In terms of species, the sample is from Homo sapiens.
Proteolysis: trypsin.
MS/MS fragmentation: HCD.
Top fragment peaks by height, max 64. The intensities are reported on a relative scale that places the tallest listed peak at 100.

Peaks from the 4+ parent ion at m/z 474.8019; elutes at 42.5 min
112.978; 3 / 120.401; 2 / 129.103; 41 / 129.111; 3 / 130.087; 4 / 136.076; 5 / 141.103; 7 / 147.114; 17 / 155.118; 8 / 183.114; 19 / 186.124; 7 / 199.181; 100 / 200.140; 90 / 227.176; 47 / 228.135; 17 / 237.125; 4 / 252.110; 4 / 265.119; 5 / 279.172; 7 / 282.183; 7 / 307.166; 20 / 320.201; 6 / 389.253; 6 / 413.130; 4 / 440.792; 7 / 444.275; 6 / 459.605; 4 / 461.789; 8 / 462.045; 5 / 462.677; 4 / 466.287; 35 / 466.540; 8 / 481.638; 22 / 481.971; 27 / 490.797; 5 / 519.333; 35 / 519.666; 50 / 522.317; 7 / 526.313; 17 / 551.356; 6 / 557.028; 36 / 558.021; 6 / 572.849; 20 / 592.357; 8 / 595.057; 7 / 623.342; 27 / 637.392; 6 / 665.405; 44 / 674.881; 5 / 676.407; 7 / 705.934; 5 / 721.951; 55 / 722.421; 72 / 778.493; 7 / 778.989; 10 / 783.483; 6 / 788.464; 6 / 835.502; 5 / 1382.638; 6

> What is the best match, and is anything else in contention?
NLLLLGKTYLKLHNKK
Estimated confidence: 99%

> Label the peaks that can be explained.
ion	m/z
y1-H2O	129.103
y1-NH3	130.087
imm(Y)	136.076
y1	147.114
a2	200.140
b2	228.135
y5(2+)	320.201
y3	389.253
y7(2+)	440.792
y12(3+)	481.638
y12(3+) M+1	481.971
y13(3+)	519.333
y13(3+) M+1	519.666
y4	526.313
y14(3+)	557.028
y9(2+)	572.849
y11(2+)	665.405
y12(2+)	721.951
y13(2+)	778.493
y13(2+) M+1	778.989